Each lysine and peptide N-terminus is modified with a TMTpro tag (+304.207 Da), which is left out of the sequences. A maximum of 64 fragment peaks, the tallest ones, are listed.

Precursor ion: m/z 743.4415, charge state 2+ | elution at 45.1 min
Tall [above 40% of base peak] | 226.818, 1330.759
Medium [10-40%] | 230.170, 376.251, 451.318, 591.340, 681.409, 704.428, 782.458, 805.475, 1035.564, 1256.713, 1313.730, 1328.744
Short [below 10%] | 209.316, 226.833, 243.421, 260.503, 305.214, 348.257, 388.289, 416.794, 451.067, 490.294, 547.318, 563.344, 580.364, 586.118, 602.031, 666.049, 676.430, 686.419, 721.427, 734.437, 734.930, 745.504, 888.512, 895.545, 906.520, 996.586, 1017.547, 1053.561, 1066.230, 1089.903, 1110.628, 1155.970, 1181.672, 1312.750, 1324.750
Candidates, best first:
- ANTITTEK (prob. 0.99)
Molecular formula: C52[13C]14H114N12[15N]4O21 | Organism: Bdellovibrio bacteriovorus | Measured neutral mass: 1484.868 Da
Ion assignments: 451.32 is y1; 580.36 is y2; 681.41 is y3; 782.46 is y4; 895.55 is y5; 996.59 is y6; 1110.63 is y7; 376.25 is b1; 490.29 is b2; 591.34 is b3; 704.43 is b4; 805.48 is b5; 906.52 is b6; 1035.56 is b7; 686.42 is b4-H2O; 888.51 is b6-H2O; 1017.55 is b7-H2O; 348.26 is a1; 563.34 is a3; 676.43 is a4; 734.44 is p-H2O^2+; 734.93 is p-NH3^2+; 305.21 is cleaved tag

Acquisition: This sample is of Bdellovibrio bacteriovorus HD100 origin. Conditions of this sample: strain: HD100 and K-12 MG1655; material: cell pellet; genotype: wild type; medium: Ca/HEPES buffer. The proteins were cleaved with trypsin. Note that the instrument was Orbitrap Fusion Lumos.